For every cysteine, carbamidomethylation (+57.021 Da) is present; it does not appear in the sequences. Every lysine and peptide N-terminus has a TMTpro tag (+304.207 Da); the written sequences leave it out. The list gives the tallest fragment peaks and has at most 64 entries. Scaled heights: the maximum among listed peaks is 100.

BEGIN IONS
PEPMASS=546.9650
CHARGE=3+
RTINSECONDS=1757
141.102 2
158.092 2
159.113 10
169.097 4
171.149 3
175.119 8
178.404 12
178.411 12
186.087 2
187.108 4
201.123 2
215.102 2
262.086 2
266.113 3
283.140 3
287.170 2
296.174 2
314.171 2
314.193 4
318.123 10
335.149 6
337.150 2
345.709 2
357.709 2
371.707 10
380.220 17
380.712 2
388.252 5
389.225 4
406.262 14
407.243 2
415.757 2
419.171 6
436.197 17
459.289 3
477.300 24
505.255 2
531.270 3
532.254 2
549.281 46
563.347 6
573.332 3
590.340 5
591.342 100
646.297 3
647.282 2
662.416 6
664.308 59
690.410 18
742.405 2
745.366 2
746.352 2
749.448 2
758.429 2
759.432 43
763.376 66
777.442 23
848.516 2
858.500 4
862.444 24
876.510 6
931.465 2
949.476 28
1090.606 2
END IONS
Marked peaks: y1-17 (158.092), internal VS-28 (159.113), internal VS-18 (169.097), y1 (175.119), internal AN (186.087), internal VS (187.108), internal VD (215.102), internal TC (262.086), internal VVD (314.171), y2-17 (318.123), y2 (335.149), b1 (406.262), y3-17 (419.171), y3 (436.197), b2-18 (459.289), b2 (477.300), y4-18 (531.270), y4-17 (532.254), y4 (549.281), a3 (563.347), b3-18 (573.332), b3 (591.342), y5-18 (646.297), y5-17 (647.282), a4 (662.416), y5 (664.308), b4 (690.410), y6-18 (745.366), y6-17 (746.352), a5 (749.448), b5-18 (759.432), y6 (763.376), b5 (777.442), a6 (848.516), b6-18 (858.500), y7 (862.444), b6 (876.510), y8-18 (931.465), y8 (949.476), b8 (1090.606)
Call: TANVSVVDLTCR
Match confidence: 0.99
Elemental formula: C62[13C]7H120N18[15N]2O23S | Calculated mass: 1637.8731 Da | Error: +0.0 ppm | Explained intensity: 85% | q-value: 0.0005 | Protein: Glyceraldehyde-3-phosphate dehydrogenase (GAPDH, P04406) | Position in protein: 237-248 | Precursor neutral mass: 1637.873 Da

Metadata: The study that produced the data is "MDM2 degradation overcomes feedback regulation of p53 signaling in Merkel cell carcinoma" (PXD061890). Species of origin: Homo sapiens. The proteins underwent trypsin digestion. Peptides were fragmented with HCD and the spectra were recorded on Orbitrap Fusion Lumos.